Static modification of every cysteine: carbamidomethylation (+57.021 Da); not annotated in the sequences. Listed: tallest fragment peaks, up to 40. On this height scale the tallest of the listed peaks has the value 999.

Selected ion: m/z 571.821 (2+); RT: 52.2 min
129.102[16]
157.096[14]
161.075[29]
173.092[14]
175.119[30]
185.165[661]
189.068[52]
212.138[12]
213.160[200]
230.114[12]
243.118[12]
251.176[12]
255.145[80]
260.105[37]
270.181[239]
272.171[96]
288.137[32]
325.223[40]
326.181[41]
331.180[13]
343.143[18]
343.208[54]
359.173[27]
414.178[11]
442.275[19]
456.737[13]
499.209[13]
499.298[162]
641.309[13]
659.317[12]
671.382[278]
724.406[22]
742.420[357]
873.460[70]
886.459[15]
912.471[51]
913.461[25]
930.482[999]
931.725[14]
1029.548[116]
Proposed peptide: IVGMATAGVAPR
Probability: 0.99
Could also be: -
PTMs: none
Cleavages seen: 10 of 11
Measured neutral mass: 1141.627 Da
Order not shown by the fragments: T6-A7
Fragment annotation: 129.102 [internal VG-CO], 157.096 [internal VG], 161.075 [internal GM-CO], 173.092 [internal AT], 175.119 [y1], 185.165 [a2], 189.068 [internal GM], 213.160 [b2], 230.114 [internal TAG], 255.145 [y2-NH3], 260.105 [internal GMA], 270.181 [b3], 272.171 [y2], 288.137 [internal VGM], 326.181 [y3-NH3], 343.208 [y3], 359.173 [internal VGMA], 442.275 [y4], 456.737 [y10-H2O++], 499.298 [y5], 671.382 [y7], 724.406 [y8-H2O], 742.420 [y8], 873.460 [y9], 912.471 [y10-H2O], 913.461 [y10-NH3], 930.482 [y10], 1029.548 [y11]

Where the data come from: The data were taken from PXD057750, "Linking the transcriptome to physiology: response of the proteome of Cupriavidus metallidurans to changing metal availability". Species of origin: Cupriavidus metallidurans CH34. Sample details: medium: Tris-buffered mineral salt medium with sodium gluconate. Digestion protease: trypsin. Measured on Orbitrap Exploris 480 (HCD).